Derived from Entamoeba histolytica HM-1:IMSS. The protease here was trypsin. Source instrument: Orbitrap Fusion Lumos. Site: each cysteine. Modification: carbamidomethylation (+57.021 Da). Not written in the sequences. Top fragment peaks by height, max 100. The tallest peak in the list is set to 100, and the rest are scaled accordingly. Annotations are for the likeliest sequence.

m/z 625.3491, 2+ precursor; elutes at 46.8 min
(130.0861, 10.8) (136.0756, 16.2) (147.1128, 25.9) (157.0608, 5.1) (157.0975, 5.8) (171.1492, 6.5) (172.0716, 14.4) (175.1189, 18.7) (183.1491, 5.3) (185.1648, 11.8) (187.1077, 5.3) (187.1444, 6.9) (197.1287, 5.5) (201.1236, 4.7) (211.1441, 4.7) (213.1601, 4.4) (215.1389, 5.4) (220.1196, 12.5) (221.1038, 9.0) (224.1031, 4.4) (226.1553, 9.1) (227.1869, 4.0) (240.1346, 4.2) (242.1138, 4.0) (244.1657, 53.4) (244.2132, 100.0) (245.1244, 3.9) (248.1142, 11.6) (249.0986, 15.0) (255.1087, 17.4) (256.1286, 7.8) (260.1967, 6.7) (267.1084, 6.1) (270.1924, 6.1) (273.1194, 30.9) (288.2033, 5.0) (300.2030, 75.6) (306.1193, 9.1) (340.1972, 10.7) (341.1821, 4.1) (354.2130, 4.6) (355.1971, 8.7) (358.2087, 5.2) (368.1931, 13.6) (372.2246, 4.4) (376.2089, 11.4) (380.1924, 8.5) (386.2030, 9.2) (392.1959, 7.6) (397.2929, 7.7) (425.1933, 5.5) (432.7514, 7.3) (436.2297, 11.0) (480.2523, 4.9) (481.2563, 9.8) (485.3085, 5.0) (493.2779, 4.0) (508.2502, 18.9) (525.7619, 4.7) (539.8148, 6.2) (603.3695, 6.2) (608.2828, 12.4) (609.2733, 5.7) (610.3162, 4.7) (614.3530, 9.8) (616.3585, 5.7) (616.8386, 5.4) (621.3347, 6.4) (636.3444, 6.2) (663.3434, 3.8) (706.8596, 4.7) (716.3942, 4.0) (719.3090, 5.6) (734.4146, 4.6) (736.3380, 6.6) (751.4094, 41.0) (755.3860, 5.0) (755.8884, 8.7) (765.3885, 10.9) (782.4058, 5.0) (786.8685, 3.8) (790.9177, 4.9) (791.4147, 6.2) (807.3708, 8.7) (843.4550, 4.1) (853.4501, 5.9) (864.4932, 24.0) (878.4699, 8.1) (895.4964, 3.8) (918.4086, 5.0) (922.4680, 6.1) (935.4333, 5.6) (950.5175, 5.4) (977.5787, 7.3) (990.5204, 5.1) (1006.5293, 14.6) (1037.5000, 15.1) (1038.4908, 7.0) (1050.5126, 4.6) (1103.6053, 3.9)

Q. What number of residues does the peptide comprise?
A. Residues: 11.

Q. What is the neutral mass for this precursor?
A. 1248.684 Da, obtained as 2 × (m/z − 1.00728).

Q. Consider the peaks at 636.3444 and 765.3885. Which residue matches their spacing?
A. For a gap of 129.0441, the match is glutamate (E), with residue mass 129.0426.

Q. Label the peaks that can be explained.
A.
147.1128 y1
244.1657 y2
372.2246 y3
485.3085 y4
614.3530 y5
751.4094 y6
376.2089 y6²⁺
864.4932 y7
432.7514 y7²⁺
977.5787 y8
539.8148 y9²⁺
172.0716 b2
273.1194 b3
386.2030 b4
636.3444 b6
765.3885 b7
878.4699 b8
1006.5293 b9
130.0861 y1-NH3
226.1553 y2-H2O
354.2130 y3-H2O
355.1971 y3-NH3
255.1087 b3-H2O
368.1931 b4-H2O
245.1244 a3
358.2087 a4
616.8386 precursor-NH3²⁺
380.1924 internal IHE
493.2779 internal LIHE
508.2502 internal HELQ

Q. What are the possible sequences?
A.
1. GNTLIHELQPK (99%)

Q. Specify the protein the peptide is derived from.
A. NAD(FAD)-dependent dehydrogenase, putative (EHI_099700, C4M6H3), residues 70 to 80; it is shared, with other genes numbering 1.

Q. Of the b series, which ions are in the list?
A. b2, b3, b4, b6, b7, b8 and b9.

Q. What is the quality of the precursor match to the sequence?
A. That is an error of +0.8 ppm, since the calculated m/z is 625.3486.

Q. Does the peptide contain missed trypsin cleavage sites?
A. No.